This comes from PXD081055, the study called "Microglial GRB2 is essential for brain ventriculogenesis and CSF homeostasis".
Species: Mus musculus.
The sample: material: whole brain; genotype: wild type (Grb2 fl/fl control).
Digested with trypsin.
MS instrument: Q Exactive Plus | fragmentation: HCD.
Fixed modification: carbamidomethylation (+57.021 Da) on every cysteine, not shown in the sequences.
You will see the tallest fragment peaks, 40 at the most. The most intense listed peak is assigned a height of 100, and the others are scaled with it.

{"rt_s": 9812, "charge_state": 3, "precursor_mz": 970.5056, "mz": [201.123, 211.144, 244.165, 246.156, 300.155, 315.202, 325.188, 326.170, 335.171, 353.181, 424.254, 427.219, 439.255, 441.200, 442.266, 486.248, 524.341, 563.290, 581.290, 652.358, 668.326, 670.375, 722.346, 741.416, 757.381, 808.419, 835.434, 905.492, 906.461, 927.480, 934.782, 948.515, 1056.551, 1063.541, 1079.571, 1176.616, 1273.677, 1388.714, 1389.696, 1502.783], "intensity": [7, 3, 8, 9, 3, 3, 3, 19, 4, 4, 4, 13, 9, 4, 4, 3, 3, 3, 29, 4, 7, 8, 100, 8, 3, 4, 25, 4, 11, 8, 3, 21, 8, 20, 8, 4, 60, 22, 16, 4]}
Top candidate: LAASVLDALDSPGPTLDPLDLLPYSEAR (confidence 0.90)
Modifications: none
Formula: C130H209N31O44
Error: -4.1 ppm
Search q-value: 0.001
Residues whose order the peaks leave open: L1-V5, L6-D7, L9-S11, P12-L16, P23-E26, A27-R28
Fragment matches:
y2	246.156
y6	722.346
y7	835.434
y8	948.515
y9	1063.541
y10	1176.616
y11	1273.677
y12	1388.714
y17^2+	927.480
b5	442.266
b7	670.375
b8	741.416
b11	1056.551
y27-H2O^2+	1389.696
b4-H2O	325.188
b5-H2O	424.254
b7-H2O	652.358
internal PL	211.144
internal LDA	300.155
internal LDP	326.170
internal PGPT	353.181
internal PTLD	427.219
internal LDPL	439.255
internal DPLD	441.200
internal PGPTLD	581.290